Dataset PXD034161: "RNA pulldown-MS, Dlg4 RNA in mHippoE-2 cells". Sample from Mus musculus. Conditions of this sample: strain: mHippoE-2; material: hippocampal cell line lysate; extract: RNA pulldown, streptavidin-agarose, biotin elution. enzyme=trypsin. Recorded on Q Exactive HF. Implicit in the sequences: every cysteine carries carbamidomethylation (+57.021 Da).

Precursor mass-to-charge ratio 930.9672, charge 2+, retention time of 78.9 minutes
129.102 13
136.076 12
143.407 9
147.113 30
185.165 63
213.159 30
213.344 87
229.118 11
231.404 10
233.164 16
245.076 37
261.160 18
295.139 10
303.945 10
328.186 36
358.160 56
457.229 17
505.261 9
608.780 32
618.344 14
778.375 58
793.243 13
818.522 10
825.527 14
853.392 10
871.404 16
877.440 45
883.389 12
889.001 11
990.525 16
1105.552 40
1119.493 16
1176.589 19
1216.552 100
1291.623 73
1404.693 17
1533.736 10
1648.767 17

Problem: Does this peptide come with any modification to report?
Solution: No, there is none to report.

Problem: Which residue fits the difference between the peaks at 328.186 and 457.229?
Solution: The gap amounts to 129.043; the matching residue is glutamate (E) at residue mass 129.043.

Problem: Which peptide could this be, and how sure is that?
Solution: VLDELDADIVCLQETK, 99%

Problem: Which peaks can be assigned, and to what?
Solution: 129.102: y1-H2O | 147.113: y1 | 185.165: a2 | 213.159: b2 | 229.118: int LD | 245.076: int DE | 328.186: b3 | 358.160: int LDE | 457.229: b4 | 505.261: y4 | 618.344: y5 | 778.375: y6 | 853.392: b8-H2O | 871.404: b8 | 877.440: y7 | 990.525: y8 | 1105.552: y9 | 1176.589: y10 | 1291.623: y11 | 1404.693: y12 | 1533.736: y13 | 1648.767: y14

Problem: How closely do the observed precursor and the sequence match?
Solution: The calculated m/z equals 930.9666; accordingly, the error equals +0.6 ppm.

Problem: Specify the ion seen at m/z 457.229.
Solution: m/z 457.229: b4, the first 4 residues (VLDE), charge 1+.